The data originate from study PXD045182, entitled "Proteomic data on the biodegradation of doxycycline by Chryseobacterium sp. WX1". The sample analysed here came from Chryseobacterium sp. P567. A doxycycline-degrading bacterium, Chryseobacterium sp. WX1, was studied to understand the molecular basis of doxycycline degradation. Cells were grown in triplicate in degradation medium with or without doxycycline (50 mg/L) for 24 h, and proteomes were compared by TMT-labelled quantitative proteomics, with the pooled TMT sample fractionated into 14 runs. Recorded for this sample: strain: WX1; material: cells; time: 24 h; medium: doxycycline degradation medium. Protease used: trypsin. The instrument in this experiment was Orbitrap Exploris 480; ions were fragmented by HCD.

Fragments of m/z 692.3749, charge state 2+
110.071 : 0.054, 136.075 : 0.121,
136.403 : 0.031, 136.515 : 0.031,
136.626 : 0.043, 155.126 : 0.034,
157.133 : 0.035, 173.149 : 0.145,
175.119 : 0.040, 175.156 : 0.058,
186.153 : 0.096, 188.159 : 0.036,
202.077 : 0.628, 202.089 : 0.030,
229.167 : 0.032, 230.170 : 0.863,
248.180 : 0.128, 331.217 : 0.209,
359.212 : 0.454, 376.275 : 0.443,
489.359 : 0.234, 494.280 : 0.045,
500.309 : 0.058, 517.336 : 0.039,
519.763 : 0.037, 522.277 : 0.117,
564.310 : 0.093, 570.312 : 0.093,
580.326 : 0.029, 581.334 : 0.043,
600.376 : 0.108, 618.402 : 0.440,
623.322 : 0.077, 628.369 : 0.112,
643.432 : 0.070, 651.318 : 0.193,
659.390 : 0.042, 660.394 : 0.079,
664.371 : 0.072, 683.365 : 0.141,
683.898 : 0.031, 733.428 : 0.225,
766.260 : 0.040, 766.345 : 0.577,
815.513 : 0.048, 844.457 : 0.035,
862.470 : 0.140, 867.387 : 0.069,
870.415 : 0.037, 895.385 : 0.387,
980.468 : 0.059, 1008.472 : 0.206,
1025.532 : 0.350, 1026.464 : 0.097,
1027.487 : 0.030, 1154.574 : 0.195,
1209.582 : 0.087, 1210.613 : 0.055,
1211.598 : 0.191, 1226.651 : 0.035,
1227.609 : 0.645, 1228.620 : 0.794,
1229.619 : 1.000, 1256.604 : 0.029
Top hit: (tmt)-EYEDELK(tmt), 99%
Modified residues: a TMT 6/10/11-plex tag on the N-terminus and a TMT 6/10/11-plex tag on K7 | Chemical formula: C56[13C]8H100N10[15N]2O21 | Monoisotopic mass: 1382.7335 Da | Protein match: Universal stress protein (EU348_21840, A0A411DTN8) | Location: 63-69 | Order taken from the database: none
Peak identities: 136.075 is Imm-Y; 230.170 is tag ion; 331.217 is a1; 359.212 is b1; 376.275 is y1; 489.359 is y2; 494.280 is a2; 522.277 is b2; 618.402 is y3; 623.322 is a3; 651.318 is b3; 683.365 is precursor-H2O++; 733.428 is y4; 766.345 is b4; 844.457 is y5-H2O; 862.470 is y5; 867.387 is a5; 895.385 is b5; 1008.472 is b6; 1025.532 is y6